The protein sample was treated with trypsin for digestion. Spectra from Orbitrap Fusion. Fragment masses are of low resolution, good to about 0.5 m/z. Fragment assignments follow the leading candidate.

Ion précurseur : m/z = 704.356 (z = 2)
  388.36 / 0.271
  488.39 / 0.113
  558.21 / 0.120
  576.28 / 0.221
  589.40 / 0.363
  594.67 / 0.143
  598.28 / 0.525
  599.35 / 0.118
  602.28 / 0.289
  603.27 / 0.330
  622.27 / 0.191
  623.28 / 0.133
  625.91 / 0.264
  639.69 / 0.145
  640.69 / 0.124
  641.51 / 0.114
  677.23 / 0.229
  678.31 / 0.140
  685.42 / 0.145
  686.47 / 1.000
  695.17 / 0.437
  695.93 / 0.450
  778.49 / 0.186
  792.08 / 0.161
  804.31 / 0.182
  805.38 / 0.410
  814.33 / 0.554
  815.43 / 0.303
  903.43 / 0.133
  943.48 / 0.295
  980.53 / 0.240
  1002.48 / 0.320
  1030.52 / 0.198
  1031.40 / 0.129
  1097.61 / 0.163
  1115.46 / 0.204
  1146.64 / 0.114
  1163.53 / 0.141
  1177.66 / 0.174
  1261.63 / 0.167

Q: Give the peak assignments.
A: 814.33 = y7 | 598.28 = y5 | 589.40 = y10++ | 1002.48 = b9-H2O | 815.43 = y7 M+1 | 943.48 = y8 | 388.36 = y3 | 677.23 = b6-H2O | 576.28 = b5-H2O | 1115.46 = b10-H2O | 1030.52 = y9 | 1177.66 = y10 | 1261.63 = b11 | 1031.40 = y9 M+1 | 599.35 = y5 M+1

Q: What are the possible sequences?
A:
1) ETFSETDPILQK (very strong, 99%)

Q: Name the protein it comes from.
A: Uncharacterized protein (KP509_17G022500, A0A8T2SXK9), residues 45 to 56.

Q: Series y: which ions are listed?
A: y3, y5, y7, y8, y9 and y10.

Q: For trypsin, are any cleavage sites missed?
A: No missed sites.